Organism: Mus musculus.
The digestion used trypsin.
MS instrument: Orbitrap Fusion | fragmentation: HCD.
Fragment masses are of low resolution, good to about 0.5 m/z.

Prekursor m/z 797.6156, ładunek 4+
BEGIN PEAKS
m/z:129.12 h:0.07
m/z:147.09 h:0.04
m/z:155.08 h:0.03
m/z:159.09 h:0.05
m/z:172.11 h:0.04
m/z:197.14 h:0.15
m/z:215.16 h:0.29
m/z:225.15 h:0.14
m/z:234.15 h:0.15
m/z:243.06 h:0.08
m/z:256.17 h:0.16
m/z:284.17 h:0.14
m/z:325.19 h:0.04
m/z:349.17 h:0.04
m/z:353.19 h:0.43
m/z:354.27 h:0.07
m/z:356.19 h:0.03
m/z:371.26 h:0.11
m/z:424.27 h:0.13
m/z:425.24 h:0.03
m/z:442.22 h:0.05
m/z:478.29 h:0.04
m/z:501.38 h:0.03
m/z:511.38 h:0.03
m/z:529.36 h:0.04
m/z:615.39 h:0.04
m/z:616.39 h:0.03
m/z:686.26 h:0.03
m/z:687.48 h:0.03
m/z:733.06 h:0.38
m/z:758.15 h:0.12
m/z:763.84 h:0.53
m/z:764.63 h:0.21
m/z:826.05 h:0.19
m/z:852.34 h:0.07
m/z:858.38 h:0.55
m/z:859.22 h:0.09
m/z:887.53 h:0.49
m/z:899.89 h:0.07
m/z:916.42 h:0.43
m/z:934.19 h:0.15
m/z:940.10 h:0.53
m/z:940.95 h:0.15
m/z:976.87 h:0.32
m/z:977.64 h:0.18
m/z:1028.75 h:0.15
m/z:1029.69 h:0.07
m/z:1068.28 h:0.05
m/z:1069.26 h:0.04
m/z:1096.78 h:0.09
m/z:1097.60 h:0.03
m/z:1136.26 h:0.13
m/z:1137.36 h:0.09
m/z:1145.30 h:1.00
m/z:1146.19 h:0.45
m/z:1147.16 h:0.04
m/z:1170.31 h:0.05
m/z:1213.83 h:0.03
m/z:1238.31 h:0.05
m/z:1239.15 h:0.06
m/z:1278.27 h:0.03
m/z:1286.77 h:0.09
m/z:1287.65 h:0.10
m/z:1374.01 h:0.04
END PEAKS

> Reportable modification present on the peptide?
No.

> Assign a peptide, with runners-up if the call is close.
{"ELQASSPWPGHQYRDQQTQTSFHEDSK": "99%"}

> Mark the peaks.
y19 2+: 1145.30
y21 3+ or b22 3+: 858.38
y19 3+: 763.84
y24 3+: 940.10
y22 3+: 887.53
b3-H2O: 353.19
y23 3+: 916.42
a2: 215.16
y20 3+: 826.05
y2: 234.15
b2-H2O: 225.15
y19-H2O 2+: 1136.26
b4-H2O: 424.27
b3: 371.26
y21 2+: 1286.77
y18 2+: 1096.78
b2: 243.06
y1-H2O: 129.12
b3-H2O isotope: 354.27
imm(W): 159.09
b20 2+: 1170.31
b4: 442.22
y17 2+: 1068.28
y20 2+: 1238.31
y4: 478.29
y3: 349.17
y5: 615.39
y1: 147.09
b5: 529.36
b5-H2O: 511.38
b21 2+: 1213.83

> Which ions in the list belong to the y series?
y1, y2, y3, y4, y5, y17, y18, y19, y20, y21, y22, y23 and y24.

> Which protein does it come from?
Junctional cadherin 5-associated protein (Jcad, Q5DTX6), residues 673 to 699.

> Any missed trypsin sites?
Missed cleavages: 1; C-terminal to R14.

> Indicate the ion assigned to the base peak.
m/z 1145.30 is assigned as y19 2+, that is, the last 19 residues (PGHQYRDQQTQTSFHEDSK), charge 2+.